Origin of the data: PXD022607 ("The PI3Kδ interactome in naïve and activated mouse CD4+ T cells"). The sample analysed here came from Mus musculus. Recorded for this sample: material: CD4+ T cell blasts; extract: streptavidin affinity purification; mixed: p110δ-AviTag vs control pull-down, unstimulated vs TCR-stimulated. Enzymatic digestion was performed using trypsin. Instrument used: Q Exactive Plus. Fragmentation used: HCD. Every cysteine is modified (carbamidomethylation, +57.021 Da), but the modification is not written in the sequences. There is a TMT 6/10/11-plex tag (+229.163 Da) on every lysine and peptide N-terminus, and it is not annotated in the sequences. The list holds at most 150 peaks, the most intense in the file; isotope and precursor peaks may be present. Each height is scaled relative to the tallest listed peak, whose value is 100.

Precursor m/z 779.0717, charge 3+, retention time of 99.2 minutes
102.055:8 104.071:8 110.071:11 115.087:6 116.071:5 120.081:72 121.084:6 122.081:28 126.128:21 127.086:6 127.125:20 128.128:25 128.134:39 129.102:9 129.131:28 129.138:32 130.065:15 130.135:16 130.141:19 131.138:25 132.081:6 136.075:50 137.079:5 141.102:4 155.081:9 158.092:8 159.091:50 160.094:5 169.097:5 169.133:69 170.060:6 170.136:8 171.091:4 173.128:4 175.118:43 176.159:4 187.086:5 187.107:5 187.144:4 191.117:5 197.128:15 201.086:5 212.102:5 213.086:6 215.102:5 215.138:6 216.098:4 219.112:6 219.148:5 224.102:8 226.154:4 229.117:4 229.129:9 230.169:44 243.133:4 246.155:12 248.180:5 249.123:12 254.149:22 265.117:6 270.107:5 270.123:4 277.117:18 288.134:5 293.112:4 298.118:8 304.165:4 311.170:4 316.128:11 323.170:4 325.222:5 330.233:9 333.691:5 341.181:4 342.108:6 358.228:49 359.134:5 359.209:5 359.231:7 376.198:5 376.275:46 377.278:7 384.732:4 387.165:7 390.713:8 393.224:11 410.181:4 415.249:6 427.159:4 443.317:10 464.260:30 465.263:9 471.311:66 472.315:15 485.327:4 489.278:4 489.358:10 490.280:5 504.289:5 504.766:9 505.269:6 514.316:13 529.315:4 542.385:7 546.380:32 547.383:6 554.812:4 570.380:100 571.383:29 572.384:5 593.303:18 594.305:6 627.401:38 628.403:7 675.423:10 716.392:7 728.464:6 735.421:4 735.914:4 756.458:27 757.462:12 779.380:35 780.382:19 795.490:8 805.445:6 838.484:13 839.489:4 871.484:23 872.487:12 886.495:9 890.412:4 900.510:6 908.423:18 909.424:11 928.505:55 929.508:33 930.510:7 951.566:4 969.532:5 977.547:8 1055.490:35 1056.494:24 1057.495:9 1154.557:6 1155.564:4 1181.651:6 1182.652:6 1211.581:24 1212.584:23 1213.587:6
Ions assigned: 570.380 [b3]; 120.081 [immonium F]; 169.133 [int. PV-CO]; 471.311 [b2]; 928.505 [b6]; 159.091 [immonium W]; 358.228 [b1]; 230.169 [intact tag]; 175.118 [y1]; 128.134 [reporter]; 1055.490 [y8]; 929.508 [b6+i]; 129.138 [reporter]; 464.260 [y4]; 571.383 [b3+i]; 129.131 [reporter]; 756.458 [b4]; 131.138 [reporter]; 128.128 [reporter]; 1211.581 [y10]; 1056.494 [y8+i]; 1212.584 [y10+i]; 871.484 [b5]; 254.149 [int. GPV]; 126.128 [reporter]; 127.125 [reporter]; 130.141 [reporter]; 593.303 [y5]; 908.423 [y7]; 277.117 [int. FE]; 130.135 [reporter]; 197.128 [int. PV]; 472.315 [b2+i]; 757.462 [b4+i]; 872.487 [b5+i]; 249.123 [int. FE-CO]; 246.155 [y2]; 909.424 [y7+i]; 316.128 [int. EW]; 393.224 [y3]; 443.317 [a2]; 330.233 [a1]; 229.129 [y2-NH3]; 1057.495 [y8+2i]; 155.081 [int. GP]; 465.263 [y4+i]; 158.092 [y1-NH3]; 170.136 [int. PV-CO+i]; 298.118 [int. EW-H2O]; 102.055 [immonium E]; 930.510 [b6+2i]; 542.385 [a3]; 387.165 [int. WEA]; 359.231 [b1+i]; 900.510 [a6]; 121.084 [immonium F+i]; 219.112 [int. AF]; 1213.587 [y10+2i]; 1154.557 [y9]; 1181.651 [b9]; 728.464 [a4]; 1182.652 [b9+i]; 594.305 [y5+i]; 127.086 [int. GP-CO]; 376.198 [y3-NH3]; 191.117 [int. AF-CO]; 572.384 [b3+2i]; 270.107 [int. N(+0.98)GP]; 201.086 [int. EA]; 160.094 [immonium W+i]; 288.134 [int. EW-CO]; 359.134 [int. WN(+0.98)G]; 1155.564 [y9+i]; 890.412 [y7-H2O]; 311.170 [int. GPVG]; 304.165 [int. GVF]
ID: QIVWN(+0.98)GPVGVFEWEAFAR
ID confidence: near certain
Competing matches: none found
PTMs: deamidation on N5 | Elemental formula: C109[13C]4H160N25[15N]O28 | Theoretical neutral mass: 2334.2000 Da | Precursor mass error: -2.9 ppm | Explained intensity: 69% | Protein's organism: Mus musculus | Measured neutral mass: 2334.193 Da